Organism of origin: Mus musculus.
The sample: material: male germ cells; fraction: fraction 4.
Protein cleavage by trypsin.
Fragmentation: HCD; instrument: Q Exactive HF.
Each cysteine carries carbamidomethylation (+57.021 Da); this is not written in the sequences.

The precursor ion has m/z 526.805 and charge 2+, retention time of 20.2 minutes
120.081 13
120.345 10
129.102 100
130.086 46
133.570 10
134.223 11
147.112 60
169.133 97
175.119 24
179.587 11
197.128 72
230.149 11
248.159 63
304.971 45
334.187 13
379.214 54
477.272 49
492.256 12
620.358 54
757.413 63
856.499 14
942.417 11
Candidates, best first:
* VPVHSVSVTK: 99%
Formula: C47H81N13O14
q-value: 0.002
Source protein: Neurobeachin-like protein 2 (Nbeal2, Q6ZQA0)
Location: 2676-2685
Organism: Mus musculus
Neutral mass: 1051.595 Da
Interpreted peaks:
m/z 147.112: y1
m/z 248.159: y2
m/z 620.358: y6
m/z 757.413: y7
m/z 379.214: y7^2+
m/z 477.272: y9^2+
m/z 197.128: b2
m/z 129.102: y1-H2O
m/z 130.086: y1-NH3
m/z 230.149: y2-H2O
m/z 169.133: a2
m/z 334.187: PVH internal